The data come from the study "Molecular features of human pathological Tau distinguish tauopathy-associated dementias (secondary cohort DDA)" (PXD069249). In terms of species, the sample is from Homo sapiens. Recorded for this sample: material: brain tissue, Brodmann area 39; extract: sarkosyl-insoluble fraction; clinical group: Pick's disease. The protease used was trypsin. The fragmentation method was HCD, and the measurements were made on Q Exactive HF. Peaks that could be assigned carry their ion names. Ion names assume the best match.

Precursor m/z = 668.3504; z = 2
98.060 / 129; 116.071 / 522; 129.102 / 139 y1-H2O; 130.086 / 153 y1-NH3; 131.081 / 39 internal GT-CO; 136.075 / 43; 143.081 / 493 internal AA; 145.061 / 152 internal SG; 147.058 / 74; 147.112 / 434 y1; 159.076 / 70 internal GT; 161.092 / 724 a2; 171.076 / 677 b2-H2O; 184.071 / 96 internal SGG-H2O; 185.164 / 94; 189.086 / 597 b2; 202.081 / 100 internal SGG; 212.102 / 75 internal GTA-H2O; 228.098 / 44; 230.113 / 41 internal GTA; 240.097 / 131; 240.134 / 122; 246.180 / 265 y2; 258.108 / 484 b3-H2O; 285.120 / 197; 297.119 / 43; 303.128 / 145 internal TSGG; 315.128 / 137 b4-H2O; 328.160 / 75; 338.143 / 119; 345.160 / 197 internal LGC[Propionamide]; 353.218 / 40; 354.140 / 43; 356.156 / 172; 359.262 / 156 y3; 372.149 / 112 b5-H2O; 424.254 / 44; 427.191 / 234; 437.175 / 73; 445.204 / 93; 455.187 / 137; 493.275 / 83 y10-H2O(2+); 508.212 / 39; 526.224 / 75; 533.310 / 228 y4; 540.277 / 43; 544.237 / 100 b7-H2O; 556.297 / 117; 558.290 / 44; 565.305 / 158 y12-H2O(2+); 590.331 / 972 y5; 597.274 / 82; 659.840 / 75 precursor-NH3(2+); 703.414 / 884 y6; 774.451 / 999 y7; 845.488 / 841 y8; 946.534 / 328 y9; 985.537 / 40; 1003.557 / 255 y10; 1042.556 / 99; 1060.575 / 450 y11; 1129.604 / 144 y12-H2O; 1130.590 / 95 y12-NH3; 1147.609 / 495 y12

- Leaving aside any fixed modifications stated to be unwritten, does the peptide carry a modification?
  Yes, the peptide carries propionamide on C11.

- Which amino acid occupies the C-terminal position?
  Lysine, i.e. K.

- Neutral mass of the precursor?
  Take the m/z, subtract 1.00728, multiply what remains by 2, and you get 1334.686 Da.

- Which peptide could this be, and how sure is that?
  STSGGTAALGC[Propionamide]LVK
Match probability: 99%

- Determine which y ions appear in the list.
  y1, y2, y3, y4, y5, y6, y7, y8, y9, y10, y11 and y12.

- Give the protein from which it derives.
  Immunoglobulin gamma-1 heavy chain (P0DOX5), residues 136 to 149 (not unique: other genes encoding it, 2).